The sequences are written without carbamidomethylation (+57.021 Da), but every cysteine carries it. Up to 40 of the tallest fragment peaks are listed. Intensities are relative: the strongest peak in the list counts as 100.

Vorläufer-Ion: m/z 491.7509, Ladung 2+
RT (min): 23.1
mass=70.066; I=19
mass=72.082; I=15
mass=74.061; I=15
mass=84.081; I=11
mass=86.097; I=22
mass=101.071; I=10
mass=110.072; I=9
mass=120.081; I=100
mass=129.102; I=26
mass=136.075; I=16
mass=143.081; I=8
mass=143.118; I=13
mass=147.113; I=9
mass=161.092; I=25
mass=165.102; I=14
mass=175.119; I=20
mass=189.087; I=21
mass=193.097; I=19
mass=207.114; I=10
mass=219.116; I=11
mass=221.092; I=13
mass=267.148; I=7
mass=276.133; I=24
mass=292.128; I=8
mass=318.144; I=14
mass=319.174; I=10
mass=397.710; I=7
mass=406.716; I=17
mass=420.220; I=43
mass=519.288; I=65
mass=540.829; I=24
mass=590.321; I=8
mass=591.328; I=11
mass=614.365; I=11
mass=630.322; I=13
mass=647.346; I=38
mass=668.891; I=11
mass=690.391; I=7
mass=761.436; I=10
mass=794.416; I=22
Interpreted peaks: [(72.08, "imm. V"), (74.06, "a1"), (101.07, "imm. Q"), (120.08, "imm. F"), (161.09, "a2"), (175.12, "y1"), (189.09, "b2"), (276.13, "int(FQ)"), (318.14, "b3-H2O"), (319.17, "y3"), (397.71, "y7²⁺"), (420.22, "y4"), (519.29, "y5"), (630.32, "y6-NH3"), (647.35, "y6"), (794.42, "y7")]
Sequences that fit: {"TSFQVTSGR": 0.99}
Formula: C41H67N13O15
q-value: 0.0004
Precursor neutral mass: 981.487 Da
Residues whose order the peaks leave open: T1-S2, S7-G8

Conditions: Digestion enzyme: trypsin. The measurements were made on Q Exactive HF.